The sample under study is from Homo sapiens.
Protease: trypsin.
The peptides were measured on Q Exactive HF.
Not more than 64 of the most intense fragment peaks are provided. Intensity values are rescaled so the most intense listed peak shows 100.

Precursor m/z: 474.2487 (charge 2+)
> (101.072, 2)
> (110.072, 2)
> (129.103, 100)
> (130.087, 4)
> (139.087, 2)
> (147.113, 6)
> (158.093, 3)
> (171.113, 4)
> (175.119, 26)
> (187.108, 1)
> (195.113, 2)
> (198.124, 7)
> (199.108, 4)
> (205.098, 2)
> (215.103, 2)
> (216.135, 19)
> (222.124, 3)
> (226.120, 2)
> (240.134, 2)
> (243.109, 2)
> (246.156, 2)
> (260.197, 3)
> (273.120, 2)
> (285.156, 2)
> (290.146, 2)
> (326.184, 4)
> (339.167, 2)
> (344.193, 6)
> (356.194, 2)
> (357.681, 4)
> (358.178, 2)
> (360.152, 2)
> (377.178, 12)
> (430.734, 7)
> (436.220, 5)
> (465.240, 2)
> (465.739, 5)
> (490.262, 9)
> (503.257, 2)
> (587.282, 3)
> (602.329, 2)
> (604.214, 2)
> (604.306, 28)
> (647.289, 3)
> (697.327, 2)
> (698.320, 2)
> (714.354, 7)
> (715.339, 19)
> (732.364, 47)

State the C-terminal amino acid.
Arginine, written R.

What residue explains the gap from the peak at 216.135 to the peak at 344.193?
Spacing 128.058 -> glutamine (Q), residue mass 128.059.

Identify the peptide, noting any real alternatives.
SKQNLSDR (prob. 99%)

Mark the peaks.
732.364 is y6; 604.306 is y5; 175.119 is y1; 216.135 is b2; 715.339 is y6-NH3; 377.178 is y3; 490.262 is y4; 430.734 is y7^2; 714.354 is y6-H2O; 198.124 is b2-H2O; 344.193 is b3; 465.739 is precursor-NH3^2; 357.681 is y6-H2O^2; 326.184 is b3-H2O; 199.108 is b2-NH3; 158.093 is y1-NH3; 587.282 is y5-NH3; 290.146 is y2; 101.072 is Imm-Q; 360.152 is y3-NH3; 243.109 is int QN; 273.120 is y2-NH3; 465.240 is precursor-H2O^2; 356.194 is int QNL

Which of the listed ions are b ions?
b2 and b3.

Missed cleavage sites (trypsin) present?
Number missed: 1, directly after K2.